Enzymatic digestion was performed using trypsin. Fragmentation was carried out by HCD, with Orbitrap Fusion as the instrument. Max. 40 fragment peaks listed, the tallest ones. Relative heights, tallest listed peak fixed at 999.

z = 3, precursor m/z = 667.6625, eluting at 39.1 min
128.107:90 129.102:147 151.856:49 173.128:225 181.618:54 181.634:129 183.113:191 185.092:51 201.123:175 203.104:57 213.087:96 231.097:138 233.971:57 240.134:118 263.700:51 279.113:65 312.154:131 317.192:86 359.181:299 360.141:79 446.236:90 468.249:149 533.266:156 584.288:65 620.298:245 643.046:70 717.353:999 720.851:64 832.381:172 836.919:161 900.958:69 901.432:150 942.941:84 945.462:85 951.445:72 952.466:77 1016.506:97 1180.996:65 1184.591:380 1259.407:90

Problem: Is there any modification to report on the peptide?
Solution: No.

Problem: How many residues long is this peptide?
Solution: The peptide has 19 residues.

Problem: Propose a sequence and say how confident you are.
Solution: VTETEEKPAALDPSSEAAR
Chance of being right: 0.99

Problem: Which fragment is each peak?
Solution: 717.353 (y7); 1184.591 (y12); 359.181 (y7(2+)); 620.298 (y6); 173.128 (a2); 183.113 (b2-18); 201.123 (b2); 832.381 (y8); 533.266 (y5); 468.249 (int. PAALD); 231.097 (int. TE); 312.154 (b3-18); 240.134 (int. PAA); 1016.506 (y10); 213.087 (int. DP); 446.236 (y4); 317.192 (y3); 945.462 (y9); 942.941 (y18-17(2+)); 360.141 (int. ETE); 584.288 (y12-17(2+)); 203.104 (int. TE-28); 185.092 (int. PS)

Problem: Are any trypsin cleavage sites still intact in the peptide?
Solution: No.

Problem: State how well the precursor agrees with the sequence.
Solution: Theoretical m/z 667.6639; mass error -2.1 ppm.

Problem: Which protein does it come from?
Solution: Small ribosomal subunit protein cS22 (PSRP2, Q8VYM4), residues 58 to 76; the same sequence is also encoded elsewhere (other genes: 2).